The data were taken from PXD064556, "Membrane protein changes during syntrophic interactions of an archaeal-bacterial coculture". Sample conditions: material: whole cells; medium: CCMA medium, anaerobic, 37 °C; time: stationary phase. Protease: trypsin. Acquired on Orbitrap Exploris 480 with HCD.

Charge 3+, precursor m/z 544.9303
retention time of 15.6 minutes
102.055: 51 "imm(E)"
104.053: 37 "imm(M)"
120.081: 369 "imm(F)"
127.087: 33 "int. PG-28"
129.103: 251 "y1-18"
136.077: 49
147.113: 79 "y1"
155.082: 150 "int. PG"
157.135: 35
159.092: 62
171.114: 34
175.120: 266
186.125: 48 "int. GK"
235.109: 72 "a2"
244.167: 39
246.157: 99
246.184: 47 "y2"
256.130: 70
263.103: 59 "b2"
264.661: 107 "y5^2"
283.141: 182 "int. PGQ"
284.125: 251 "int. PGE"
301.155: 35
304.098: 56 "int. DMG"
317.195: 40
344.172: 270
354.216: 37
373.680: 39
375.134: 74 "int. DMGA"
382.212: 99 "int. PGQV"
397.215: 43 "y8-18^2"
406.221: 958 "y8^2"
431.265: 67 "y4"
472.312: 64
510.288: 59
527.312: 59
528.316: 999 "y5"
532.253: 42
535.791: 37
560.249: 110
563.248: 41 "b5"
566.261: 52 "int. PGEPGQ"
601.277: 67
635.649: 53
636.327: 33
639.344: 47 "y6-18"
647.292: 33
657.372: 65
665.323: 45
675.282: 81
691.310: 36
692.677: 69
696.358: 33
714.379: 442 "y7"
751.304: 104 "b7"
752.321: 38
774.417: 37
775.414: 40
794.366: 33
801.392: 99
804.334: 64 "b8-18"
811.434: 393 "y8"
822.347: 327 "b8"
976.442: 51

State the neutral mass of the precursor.
From (m/z − 1.00728) × 3 we get 1631.769 Da.

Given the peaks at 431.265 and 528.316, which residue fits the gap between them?
A gap of 97.051 fits proline (P), residue mass 97.053.

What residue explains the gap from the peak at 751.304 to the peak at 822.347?
Taking the difference yields 71.043, in agreement with alanine (A), residue mass 71.037.

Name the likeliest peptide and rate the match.
FDGKDMGAPGEPGQVK (0.99)